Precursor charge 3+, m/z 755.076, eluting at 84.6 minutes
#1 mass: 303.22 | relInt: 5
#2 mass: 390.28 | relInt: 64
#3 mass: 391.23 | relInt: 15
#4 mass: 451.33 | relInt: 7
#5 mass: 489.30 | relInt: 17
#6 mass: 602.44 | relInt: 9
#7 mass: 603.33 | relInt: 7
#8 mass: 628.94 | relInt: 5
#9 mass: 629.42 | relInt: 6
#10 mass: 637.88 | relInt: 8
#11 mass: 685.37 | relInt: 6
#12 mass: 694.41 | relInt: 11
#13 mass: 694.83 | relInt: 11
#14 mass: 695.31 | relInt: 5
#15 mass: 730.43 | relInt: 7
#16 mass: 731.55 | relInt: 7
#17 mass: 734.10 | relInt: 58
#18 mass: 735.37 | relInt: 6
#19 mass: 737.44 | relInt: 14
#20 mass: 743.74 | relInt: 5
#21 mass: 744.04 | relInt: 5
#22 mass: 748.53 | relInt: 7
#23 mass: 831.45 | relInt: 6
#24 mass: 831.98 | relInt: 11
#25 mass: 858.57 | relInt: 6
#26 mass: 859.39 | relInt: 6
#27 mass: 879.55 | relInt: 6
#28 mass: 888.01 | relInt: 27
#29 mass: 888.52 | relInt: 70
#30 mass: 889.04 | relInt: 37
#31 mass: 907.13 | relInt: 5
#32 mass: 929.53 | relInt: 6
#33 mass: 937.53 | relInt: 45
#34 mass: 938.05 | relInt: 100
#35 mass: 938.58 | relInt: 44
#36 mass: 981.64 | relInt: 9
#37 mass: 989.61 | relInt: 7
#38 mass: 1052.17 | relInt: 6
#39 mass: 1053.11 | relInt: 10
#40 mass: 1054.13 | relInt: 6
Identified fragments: 303.22 is y2 +QR | 390.28 is y3 +S | 489.30 is y4 +V | 602.44 is y5 +L | 858.57 is y7 +QQ | 748.53 is b4 | 989.61 is b6 +LQ | 831.45 is b12++ | 888.01 is b13++ +L | 937.53 is b14++ +V | 628.94 is y11-H2O++ | 694.41 is b10-H2O++ | 391.23 is y3 13C
Call: [TMTpro]-NLSELQDTSLQQLVSQR
Probability: 0.99
Also possible: none close
Mods: a TMTpro tag on the N-terminus | Monoisotopic mass: 2262.2140 Da | Bonds covered: 7 of 16 | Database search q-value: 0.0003 | Protein's organism: Homo sapiens | Observed mass: 2262.206 Da

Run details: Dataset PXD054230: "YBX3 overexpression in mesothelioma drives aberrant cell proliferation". The biological material was derived from Homo sapiens. The sample: material: cultured cells; extract: OOPS interface (RNA-bound proteins); mixed conditions: mesothelioma patient-derived cell lines 7T, 8T, 13T and healthy primary control cells. The protease here was trypsin. The measurements used Orbitrap Fusion Lumos as the mass spectrometer and CID for fragmentation. Fragment masses are of low resolution, good to about 0.5 m/z.